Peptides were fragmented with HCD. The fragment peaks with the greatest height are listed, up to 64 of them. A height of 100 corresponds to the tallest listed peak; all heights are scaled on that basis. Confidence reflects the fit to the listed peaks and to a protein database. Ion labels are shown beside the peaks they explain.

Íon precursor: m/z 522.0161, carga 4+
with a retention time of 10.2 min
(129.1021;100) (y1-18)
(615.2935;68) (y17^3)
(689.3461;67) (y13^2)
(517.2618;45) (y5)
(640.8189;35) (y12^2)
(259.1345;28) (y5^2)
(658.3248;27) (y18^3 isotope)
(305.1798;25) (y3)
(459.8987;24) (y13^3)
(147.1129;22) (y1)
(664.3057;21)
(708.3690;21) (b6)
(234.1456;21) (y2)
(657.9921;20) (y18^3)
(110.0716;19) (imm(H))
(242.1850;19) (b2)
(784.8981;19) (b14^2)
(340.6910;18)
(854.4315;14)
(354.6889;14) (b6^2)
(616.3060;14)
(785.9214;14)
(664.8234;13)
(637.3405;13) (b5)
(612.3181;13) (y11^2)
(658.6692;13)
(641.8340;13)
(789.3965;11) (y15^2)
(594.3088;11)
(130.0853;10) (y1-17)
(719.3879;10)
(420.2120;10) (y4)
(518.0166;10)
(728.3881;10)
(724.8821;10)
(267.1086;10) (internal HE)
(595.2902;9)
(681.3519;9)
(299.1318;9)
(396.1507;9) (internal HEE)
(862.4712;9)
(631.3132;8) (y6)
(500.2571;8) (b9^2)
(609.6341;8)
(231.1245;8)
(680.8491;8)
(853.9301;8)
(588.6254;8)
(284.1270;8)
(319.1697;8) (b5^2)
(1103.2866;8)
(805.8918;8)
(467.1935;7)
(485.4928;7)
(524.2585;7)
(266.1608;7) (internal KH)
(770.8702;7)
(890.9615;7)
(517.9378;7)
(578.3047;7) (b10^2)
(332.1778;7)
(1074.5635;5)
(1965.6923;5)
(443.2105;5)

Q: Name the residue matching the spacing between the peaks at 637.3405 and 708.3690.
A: The peaks are 71.0285 apart, matching alanine (A) with residue mass 71.0371.

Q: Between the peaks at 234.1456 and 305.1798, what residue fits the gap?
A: Here the gap is 71.0342, a match for alanine (A) with its residue mass of 71.0371.

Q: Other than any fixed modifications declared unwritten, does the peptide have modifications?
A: Reportable modification: yes; deamidation on N16.

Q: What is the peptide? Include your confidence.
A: IKHEEAPGHRPTTNPN(+0.98)ASK (99%)